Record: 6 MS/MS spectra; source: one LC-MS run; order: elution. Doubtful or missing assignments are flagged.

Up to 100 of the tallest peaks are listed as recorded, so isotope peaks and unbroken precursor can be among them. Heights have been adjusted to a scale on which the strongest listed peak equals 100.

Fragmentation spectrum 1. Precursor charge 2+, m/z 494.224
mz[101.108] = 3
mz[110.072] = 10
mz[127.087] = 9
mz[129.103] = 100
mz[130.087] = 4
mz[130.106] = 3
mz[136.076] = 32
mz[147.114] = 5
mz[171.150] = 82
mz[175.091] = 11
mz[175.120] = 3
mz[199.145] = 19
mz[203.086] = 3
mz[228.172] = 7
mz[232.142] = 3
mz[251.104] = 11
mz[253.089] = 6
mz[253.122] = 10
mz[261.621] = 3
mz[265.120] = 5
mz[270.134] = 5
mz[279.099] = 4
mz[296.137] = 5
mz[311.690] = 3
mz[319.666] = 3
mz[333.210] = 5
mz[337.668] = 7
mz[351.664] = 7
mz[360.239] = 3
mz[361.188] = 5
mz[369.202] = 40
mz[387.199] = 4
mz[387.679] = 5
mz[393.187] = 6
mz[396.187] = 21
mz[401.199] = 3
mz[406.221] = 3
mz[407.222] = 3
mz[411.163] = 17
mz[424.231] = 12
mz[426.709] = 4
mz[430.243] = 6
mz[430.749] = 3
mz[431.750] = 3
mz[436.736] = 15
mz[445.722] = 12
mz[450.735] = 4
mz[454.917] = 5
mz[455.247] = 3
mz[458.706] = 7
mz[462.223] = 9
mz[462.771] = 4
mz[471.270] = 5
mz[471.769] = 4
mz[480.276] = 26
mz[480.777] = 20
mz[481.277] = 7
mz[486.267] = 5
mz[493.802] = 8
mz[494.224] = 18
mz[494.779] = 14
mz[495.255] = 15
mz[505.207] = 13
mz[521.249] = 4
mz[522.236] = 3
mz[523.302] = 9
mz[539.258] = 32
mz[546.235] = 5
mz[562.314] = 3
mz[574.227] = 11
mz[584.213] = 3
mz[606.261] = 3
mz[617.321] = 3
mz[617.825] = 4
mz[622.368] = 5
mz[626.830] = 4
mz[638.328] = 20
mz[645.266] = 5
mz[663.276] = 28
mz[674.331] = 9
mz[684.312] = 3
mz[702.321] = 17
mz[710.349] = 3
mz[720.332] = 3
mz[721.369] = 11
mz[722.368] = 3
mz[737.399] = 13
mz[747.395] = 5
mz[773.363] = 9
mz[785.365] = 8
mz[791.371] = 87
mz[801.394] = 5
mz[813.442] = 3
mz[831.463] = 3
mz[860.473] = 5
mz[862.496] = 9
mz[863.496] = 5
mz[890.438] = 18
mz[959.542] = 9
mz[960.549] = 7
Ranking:
1. AMM[Oxidation]DYKGR | 90%
Intensity explained: 15%
Cleavages seen: 7 of 7
Fragment matches: 101.11 imm. K, 136.08 imm. Y, 175.09 a2, 175.12 y1, 203.09 b2, 232.14 y2, 319.67 y5(2+), 360.24 y3, 361.19 y6-CH4SO(2+), 393.19 y6(2+), 426.71 y7-CH4SO(2+), 458.71 y7(2+), 462.22 precursor-CH4SO(2+), 494.22 precursor(2+), 523.30 y4, 638.33 y5, 721.37 y6-CH4SO, 722.37 y6-CH4SO iso1, 785.37 y6

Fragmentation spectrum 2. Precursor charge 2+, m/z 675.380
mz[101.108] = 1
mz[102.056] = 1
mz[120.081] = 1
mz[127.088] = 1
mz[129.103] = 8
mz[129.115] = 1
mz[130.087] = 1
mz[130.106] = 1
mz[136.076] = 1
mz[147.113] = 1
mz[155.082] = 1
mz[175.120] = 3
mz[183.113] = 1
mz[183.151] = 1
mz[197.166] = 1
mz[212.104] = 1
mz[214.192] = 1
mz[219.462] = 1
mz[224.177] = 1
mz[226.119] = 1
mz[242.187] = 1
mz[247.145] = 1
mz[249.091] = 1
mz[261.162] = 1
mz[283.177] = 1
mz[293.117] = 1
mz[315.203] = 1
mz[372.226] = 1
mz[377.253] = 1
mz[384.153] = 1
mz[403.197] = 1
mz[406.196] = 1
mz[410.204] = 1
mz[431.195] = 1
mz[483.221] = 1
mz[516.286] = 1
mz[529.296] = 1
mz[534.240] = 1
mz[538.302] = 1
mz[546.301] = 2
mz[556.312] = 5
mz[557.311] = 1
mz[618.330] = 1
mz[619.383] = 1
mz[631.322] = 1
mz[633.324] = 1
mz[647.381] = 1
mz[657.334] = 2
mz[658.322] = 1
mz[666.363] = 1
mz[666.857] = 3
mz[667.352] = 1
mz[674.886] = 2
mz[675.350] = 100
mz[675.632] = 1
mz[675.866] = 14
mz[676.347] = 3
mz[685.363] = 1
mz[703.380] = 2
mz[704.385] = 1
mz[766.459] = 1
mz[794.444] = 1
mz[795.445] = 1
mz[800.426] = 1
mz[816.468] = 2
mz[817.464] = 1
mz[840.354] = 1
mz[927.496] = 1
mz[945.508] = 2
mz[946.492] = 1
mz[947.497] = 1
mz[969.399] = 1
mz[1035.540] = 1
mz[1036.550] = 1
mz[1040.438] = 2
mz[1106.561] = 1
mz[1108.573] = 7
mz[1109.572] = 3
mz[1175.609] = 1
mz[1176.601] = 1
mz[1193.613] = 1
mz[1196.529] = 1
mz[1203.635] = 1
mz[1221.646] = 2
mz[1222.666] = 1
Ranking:
1. KIYELFPSGPAK | 99%
Intensity explained: 25%
Cleavages seen: 9 of 11
Fragment matches: 101.11 a1, 102.06 imm. E, 120.08 imm. F, 127.09 internal GP-CO, 129.10 y1-H2O, 130.09 y1-NH3, 130.11 y1-H2O iso1, 136.08 imm. Y, 147.11 y1, 155.08 internal GP, 214.19 a2, 224.18 b2-H2O, 226.12 internal GPA, 242.19 b2, 261.16 internal LF, 293.12 internal YE, 315.20 y3, 372.23 y4, 377.25 a3, 406.20 internal IYE, 410.20 internal PSGPA, 516.29 b4-H2O, 538.30 y6-H2O, 556.31 y6, 557.31 y6 iso1, 619.38 a5, 647.38 b5, 666.86 precursor-NH3(2+), 667.35 precursor-NH3(2+) iso1, 685.36 y7-H2O, 703.38 y7, 704.39 y7 iso1, 794.44 b6, 795.45 b6 iso1, 816.47 y8, 817.46 y8 iso1, 927.50 y9-H2O, 945.51 y9, 1108.57 y10, 1109.57 y10 iso1, 1203.64 b11, 1221.65 y11

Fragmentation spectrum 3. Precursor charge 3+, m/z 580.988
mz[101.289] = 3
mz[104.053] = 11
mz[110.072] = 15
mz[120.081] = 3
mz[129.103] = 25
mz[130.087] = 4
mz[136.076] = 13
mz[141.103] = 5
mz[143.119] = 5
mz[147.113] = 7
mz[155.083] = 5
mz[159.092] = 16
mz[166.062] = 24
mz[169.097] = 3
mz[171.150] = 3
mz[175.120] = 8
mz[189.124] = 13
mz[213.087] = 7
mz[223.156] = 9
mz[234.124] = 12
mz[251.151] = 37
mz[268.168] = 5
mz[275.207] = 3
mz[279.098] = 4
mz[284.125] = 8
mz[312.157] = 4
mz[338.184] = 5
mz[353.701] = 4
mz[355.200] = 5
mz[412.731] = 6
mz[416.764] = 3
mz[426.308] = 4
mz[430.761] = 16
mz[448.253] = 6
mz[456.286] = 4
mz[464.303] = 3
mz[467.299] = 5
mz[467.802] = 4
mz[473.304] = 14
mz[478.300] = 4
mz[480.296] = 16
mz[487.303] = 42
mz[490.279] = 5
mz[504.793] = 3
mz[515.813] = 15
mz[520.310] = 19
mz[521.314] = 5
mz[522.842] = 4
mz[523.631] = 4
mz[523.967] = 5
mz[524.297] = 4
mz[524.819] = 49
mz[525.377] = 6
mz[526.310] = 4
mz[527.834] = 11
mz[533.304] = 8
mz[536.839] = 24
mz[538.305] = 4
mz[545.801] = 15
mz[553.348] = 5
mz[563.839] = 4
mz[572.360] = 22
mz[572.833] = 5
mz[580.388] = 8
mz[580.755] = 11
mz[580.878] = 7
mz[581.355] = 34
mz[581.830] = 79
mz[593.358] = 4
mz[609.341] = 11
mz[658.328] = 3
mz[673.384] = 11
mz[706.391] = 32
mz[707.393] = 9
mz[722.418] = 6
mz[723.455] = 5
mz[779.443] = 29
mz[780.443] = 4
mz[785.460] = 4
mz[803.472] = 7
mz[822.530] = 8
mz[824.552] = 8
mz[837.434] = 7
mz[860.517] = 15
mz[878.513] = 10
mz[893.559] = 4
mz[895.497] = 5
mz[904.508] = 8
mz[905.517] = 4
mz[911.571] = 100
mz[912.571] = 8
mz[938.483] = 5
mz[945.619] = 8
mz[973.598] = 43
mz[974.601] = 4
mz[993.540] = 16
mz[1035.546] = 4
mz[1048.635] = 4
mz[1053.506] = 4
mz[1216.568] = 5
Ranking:
1. KALIVYDTMWGSTKK | 99%
Intensity explained: 18%
Cleavages seen: 9 of 14
Fragment matches: 104.05 imm. M, 129.10 y1-H2O, 130.09 y1-NH3, 136.08 imm. Y, 147.11 y1, 159.09 imm. W, 275.21 y2, 353.70 y6(2+), 426.31 b4, 520.31 y5, 521.31 y5 iso1, 525.38 b5, 658.33 y11(2+), 706.39 y6, 707.39 y6 iso1, 785.46 b7-H2O, 803.47 b7, 837.43 y7, 904.51 b8, 905.52 b8 iso1, 938.48 y8, 1035.55 b9, 1053.51 y9, 1216.57 y10

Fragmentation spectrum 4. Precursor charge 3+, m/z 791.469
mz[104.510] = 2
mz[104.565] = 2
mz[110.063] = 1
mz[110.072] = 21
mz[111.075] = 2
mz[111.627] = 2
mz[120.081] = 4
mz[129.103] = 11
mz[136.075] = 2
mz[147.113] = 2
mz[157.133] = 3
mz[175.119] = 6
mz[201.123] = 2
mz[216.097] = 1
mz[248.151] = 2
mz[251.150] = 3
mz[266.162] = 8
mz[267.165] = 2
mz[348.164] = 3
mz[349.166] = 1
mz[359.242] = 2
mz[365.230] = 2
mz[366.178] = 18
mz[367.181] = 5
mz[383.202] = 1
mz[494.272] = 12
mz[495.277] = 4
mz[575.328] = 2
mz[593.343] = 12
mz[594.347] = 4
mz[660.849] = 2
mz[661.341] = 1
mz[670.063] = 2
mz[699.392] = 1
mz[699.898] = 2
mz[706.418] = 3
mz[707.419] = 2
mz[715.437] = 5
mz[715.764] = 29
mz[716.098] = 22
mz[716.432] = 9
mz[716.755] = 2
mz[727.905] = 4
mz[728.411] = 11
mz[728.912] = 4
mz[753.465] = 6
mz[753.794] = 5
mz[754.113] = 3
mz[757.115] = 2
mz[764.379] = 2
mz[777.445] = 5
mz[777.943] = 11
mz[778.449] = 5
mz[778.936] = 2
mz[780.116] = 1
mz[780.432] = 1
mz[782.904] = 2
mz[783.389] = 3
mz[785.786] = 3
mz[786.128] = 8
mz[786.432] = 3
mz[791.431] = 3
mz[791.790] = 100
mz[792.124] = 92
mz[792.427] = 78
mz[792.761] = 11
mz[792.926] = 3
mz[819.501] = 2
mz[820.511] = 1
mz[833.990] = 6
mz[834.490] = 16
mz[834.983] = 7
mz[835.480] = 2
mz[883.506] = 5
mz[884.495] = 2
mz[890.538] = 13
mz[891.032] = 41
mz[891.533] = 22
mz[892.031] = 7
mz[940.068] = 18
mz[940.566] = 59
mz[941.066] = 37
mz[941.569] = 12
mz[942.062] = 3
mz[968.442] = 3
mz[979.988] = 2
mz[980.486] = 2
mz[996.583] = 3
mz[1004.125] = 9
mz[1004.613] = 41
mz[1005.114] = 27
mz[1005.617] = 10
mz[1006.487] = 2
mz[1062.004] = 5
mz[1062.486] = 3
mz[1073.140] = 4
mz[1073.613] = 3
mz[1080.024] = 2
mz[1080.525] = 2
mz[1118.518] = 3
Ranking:
1. DIHKVILVGGSTRIPAVQEAIR | 50%
2. DIHKVLLVGGSTRIPAVQEAIR | 50%
These differ only by I and L, which have the same mass.
Fragment matches (first sequence): 110.07 imm. H, 111.08 imm. H iso1, 175.12 y1, 201.12 a2, 348.16 b3-H2O, 349.17 b3-H2O iso1, 359.24 y3, 365.23 internal HKV, 366.18 b3, 367.18 b3 iso1, 494.27 b4, 495.28 b4 iso1, 575.33 b5-H2O, 593.34 b5, 594.35 b5 iso1, 699.39 y13(2+), 699.90 y13(2+) iso1, 706.42 b6, 707.42 b6 iso1, 727.91 y14(2+), 777.45 y15(2+), 785.79 precursor-NH3(3+), 786.43 y7, 819.50 b7, 820.51 b7 iso1, 833.99 y16(2+), 883.51 y8, 890.54 y17(2+), 940.07 y18(2+), 996.58 y9, 1004.13 y19(2+)

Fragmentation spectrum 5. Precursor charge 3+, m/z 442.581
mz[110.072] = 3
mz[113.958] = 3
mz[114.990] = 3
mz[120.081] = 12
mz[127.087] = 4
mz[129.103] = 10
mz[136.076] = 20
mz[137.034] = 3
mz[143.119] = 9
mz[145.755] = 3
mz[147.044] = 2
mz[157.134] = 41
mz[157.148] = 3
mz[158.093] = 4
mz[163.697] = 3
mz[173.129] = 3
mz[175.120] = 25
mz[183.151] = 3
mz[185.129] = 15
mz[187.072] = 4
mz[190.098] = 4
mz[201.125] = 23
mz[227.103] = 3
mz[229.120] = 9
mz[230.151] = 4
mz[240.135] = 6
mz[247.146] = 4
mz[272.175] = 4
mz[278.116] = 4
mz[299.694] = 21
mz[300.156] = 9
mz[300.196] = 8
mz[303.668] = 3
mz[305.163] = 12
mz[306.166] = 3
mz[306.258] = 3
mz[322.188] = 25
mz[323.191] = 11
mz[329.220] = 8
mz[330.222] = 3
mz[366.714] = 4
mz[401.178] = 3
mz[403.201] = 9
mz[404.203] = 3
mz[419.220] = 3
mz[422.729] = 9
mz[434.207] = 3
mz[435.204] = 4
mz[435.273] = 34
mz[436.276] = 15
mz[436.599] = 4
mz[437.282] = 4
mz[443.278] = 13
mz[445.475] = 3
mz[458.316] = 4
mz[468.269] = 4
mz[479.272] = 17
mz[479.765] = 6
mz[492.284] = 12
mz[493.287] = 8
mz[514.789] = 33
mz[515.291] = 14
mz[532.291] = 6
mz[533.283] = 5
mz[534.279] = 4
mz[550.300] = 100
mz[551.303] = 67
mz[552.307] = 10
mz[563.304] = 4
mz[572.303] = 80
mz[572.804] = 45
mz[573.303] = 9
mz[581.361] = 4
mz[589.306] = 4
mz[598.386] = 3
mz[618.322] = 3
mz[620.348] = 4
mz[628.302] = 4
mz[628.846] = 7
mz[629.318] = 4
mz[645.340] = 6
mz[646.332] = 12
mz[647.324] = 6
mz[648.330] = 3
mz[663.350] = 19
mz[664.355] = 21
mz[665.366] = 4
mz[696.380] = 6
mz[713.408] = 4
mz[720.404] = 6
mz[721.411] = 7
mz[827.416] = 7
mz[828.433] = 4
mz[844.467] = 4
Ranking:
1. KTVYNGLDIFR | 99%
Intensity explained: 41%
Cleavages seen: 9 of 10
Fragment matches: 120.08 imm. F, 136.08 imm. Y, 158.09 y1-NH3, 175.12 y1, 230.15 b2, 303.67 b5(2+), 305.16 y2-NH3, 306.17 y2-NH3 iso1, 322.19 y2, 323.19 y2 iso1, 329.22 b3, 330.22 b3 iso1, 434.21 internal VYNG, 435.27 y3, 436.28 y3 iso1, 437.28 y3 iso2, 492.28 b4, 493.29 b4 iso1, 532.29 y4-H2O, 550.30 y4, 551.30 y4 iso1, 552.31 y4 iso2, 589.31 b5-NH3, 645.34 b6-H2O, 663.35 b6, 720.40 y6

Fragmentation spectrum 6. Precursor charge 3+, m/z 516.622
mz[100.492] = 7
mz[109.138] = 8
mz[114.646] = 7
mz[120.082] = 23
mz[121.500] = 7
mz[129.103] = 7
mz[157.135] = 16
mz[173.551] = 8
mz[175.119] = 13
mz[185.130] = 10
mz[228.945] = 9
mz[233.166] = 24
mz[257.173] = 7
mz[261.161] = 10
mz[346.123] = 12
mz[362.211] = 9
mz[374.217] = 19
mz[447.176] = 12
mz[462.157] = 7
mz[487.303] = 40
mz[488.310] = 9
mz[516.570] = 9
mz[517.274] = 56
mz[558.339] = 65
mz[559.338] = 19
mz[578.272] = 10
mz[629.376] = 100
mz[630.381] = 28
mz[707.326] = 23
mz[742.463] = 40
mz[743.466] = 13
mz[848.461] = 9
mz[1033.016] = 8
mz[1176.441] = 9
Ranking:
1. FITSEEVIAALQAR | 99%
Intensity explained: 72%
Cleavages seen: 9 of 13
Fragment matches: 120.08 imm. F, 157.14 internal IA-CO, 175.12 y1, 185.13 internal IA, 233.17 a2, 261.16 b2, 362.21 b3, 374.22 y3, 447.18 internal TSEE, 487.30 y4, 488.31 y4 iso1, 558.34 y5, 559.34 y5 iso1, 629.38 y6, 630.38 y6 iso1, 707.33 b6, 742.46 y7, 743.47 y7 iso1

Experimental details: The sample was obtained from Desulfofundulus sp. TPOSR. Sample details: strain: TPOSR (DSM 110707); genome: GCF_011393055.1; material: cells; treatment: lactate (20 mM) as electron donor; time: mid-exponential phase. The peptides result from digestion with trypsin. Acquired on Orbitrap Exploris 480 with HCD.